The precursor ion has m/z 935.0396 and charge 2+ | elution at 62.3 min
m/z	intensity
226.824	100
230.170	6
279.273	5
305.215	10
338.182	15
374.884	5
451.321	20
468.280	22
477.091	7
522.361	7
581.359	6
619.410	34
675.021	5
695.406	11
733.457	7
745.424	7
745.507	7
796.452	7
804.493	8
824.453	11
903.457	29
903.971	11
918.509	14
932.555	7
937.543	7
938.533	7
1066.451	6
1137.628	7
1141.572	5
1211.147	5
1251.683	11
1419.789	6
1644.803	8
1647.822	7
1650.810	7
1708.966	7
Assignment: [+304.2071]-YINELQANPAK[+304.2071]
Confidence in the match: 0.99
PTMs: a TMTpro tag on the N-terminus and a TMTpro tag on K11 | Formula: C72[13C]14H139N17[15N]4O24 | Precursor error: -0.3 ppm | Share of listed intensity explained: 35% | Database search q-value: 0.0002 | Observed mass: 1868.065 Da
Fragment annotation:
226.824	100	?
230.170	6	?
279.273	5	?
305.215	10	cleaved tag
338.182	15	?
374.884	5	?
451.321	20	y1
468.280	22	b1
477.091	7	?
522.361	7	y2
581.359	6	b2
619.410	34	y3
675.021	5	?
695.406	11	b3
733.457	7	y4
745.424	7	?
745.507	7	?
796.452	7	a4
804.493	8	y5
824.453	11	b4
903.457	29	?
903.971	11	?
918.509	14	?
932.555	7	y6
937.543	7	b5
938.533	7	?
1066.451	6	?
1137.628	7	?
1141.572	5	?
1211.147	5	?
1251.683	11	?
1419.789	6	?
1644.803	8	?
1647.822	7	?
1650.810	7	?
1708.966	7	?

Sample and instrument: Cleavage enzyme: trypsin. Mass spectrometer used: Orbitrap Fusion Lumos.